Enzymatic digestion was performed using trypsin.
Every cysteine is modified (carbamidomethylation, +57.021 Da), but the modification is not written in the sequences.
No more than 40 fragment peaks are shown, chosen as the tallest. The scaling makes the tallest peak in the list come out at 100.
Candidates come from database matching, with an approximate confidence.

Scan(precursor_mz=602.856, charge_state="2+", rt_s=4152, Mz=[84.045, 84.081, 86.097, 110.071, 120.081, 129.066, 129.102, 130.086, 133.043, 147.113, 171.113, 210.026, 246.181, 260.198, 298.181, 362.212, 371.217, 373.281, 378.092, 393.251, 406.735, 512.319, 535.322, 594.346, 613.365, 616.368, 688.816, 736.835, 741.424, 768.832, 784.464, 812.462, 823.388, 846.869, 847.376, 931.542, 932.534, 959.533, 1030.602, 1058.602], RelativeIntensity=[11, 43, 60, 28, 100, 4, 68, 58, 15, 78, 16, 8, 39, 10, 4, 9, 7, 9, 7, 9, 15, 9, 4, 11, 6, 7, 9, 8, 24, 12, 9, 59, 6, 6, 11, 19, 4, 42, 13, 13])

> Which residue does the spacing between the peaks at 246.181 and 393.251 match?
The step is 147.070; phenylalanine (F) has residue mass 147.068 and matches it.

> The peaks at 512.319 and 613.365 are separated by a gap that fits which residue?
For a gap of 101.046, the match is threonine (T), with residue mass 101.048.

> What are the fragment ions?
84.045 → imm E-H2O
84.081 → imm K-NH3
86.097 → imm L/I
120.081 → imm F
129.102 → y1-H2O
130.086 → y1-NH3
147.113 → y1
246.181 → y2
298.181 → b5-H2O++
362.212 → b6-H2O++
371.217 → b6++
393.251 → y3
406.735 → b7++
512.319 → b4
594.346 → precursor-NH3++
613.365 → b5
741.424 → b6
784.464 → a7
812.462 → b7
931.542 → a8
959.533 → b8
1030.602 → y9-H2O
1058.602 → b9

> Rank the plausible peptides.
RLIETQAFVK (99%)